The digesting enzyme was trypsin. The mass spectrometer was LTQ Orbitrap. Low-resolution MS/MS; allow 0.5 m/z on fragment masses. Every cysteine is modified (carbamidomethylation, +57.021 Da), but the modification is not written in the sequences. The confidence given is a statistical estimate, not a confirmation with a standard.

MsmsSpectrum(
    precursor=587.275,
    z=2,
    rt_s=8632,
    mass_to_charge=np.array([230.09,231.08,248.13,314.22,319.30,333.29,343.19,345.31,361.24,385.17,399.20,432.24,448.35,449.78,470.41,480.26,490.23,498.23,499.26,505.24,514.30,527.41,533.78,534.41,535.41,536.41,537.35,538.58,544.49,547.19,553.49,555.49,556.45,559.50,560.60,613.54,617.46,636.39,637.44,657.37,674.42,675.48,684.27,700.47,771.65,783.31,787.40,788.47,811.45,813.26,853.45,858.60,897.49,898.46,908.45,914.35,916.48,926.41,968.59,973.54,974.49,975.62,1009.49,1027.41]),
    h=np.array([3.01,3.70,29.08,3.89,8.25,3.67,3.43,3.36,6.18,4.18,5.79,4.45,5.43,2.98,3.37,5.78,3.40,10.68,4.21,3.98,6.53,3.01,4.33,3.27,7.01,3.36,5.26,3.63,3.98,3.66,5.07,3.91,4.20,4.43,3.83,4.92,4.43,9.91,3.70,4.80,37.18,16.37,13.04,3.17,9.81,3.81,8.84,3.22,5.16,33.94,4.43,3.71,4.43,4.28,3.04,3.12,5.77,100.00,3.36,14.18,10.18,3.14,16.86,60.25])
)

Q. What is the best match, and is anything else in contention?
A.
- AWSHMAEITQ (0.99)

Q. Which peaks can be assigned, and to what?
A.
248.13	y(2)
361.24	y(3)
490.23	y(4)
916.48	y(8)
684.27	b(6)
813.26	b(7)
926.41	b(8)
1027.41	b(9)
231.08	y(2)-17
343.19	y(3)-18
811.45	y(7)-18
908.45	b(8)-18
1009.49	b(9)-18

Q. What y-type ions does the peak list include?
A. y2, y3, y4 and y8.

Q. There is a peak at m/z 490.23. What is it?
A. The annotation at m/z 490.23 is y(4), which stands for the last 4 residues (EITQ), charge 1+.

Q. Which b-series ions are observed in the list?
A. b6, b7, b8 and b9.